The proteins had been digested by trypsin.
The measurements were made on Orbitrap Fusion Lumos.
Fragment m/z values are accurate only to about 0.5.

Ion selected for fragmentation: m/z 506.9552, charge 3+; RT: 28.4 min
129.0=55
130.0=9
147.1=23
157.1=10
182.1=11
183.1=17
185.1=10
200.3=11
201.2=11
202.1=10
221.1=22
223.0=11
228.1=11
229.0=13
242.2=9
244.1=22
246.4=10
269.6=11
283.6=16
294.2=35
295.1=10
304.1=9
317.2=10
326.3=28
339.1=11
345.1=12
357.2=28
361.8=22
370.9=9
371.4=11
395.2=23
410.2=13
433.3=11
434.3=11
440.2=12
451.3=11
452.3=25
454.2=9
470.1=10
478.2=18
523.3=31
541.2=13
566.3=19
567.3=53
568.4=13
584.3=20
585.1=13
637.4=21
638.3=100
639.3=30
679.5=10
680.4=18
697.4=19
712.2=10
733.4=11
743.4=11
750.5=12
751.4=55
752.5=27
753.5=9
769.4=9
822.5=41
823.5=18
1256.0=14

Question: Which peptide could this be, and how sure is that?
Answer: QVKLDIALDQTFK
ID confidence: 0.99
Also possible: none

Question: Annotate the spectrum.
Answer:
147.1 → y1 +K
294.2 → y2 +F
395.2 → y3 +T
523.3 → y4 +Q
638.3 → y5 +D
751.4 → y6 +L
822.5 → y7 +A
228.1 → b2 +QV
584.3 → b5 +KLD
697.4 → b6 +I
129.0 → y1-H2O
733.4 → y6-H2O
451.3 → b4-H2O
452.3 → b4-NH3
566.3 → b5-H2O
567.3 → b5-NH3
750.5 → b7-H2O
568.4 → b5-NH3 isotope
639.3 → y5 isotope
752.5 → y6 isotope
823.5 → y7 isotope

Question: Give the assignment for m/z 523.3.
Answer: m/z 523.3 = y4; the last 4 residues (QTFK), charge 1+.

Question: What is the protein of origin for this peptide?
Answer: Nucleoplasmin-like domain-containing protein (CHLRE_12g551050v5, A0A2K3D658), residues 68 to 80.

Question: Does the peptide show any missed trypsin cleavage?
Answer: The peptide has 1, after K3.